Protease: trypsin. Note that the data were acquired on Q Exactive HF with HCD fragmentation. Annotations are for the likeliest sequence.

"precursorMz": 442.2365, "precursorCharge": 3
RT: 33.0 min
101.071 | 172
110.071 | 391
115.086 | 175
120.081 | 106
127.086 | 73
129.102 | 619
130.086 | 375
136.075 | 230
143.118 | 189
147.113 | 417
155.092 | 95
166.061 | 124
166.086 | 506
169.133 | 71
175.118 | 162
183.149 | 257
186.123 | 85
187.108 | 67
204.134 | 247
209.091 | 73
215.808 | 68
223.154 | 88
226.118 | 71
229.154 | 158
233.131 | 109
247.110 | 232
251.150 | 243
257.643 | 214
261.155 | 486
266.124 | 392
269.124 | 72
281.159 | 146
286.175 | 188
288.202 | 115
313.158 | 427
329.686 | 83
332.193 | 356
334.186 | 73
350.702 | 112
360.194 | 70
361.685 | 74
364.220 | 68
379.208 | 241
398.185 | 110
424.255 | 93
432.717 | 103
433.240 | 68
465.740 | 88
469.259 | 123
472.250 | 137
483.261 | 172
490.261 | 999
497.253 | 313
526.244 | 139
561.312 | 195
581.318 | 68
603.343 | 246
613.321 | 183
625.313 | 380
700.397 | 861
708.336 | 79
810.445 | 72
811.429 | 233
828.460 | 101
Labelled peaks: 147.113: y1 +K; 204.134: y2 +G; 261.155: y3 +G; 332.193: y4 +A; 433.240: y5 +T; 490.261: y6 +G; 603.343: y7 +L; 700.397: y8 +P; 350.702: y8(2+); 828.460: y9 +Q; 483.261: y10(2+) +H; 613.321: y12(2+) +M[Oxidation]I; 247.110: b2 +VM[Oxidation]; 360.194: b3 +I; 497.253: b4 +H; 625.313: b5 +Q; 313.158: b5(2+); 361.685: b6(2+) +P; 129.102: y1-H2O; 130.086: y1-NH3; 186.123: y2-H2O; 187.108: y2-NH3; 472.250: y6-H2O; 810.445: y9-H2O; 811.429: y9-NH3; 581.318: y12-CH4SO(2+); 561.312: b5-CH4SO; 469.259: a4; 223.154: internal-IH-CO; 226.118: internal-QP; 251.150: internal-IH; 266.124: internal-HQ; 379.208: internal-IHQ; 398.185: internal-M[Oxidation]IH; 526.244: internal-M[Oxidation]IHQ; 101.071: imm(Q); 110.071: imm(H)
Matches: {"VM[Oxidation]IHQPLGTAGGK": "90%"}
Modified residues: oxidation on M2; Elemental formula: C57H97N17O17S; Theoretical neutral mass: 1323.6969 Da; Precursor mass error: -7.0 ppm; Intensity explained: 72%; Bonds covered: 12 of 12; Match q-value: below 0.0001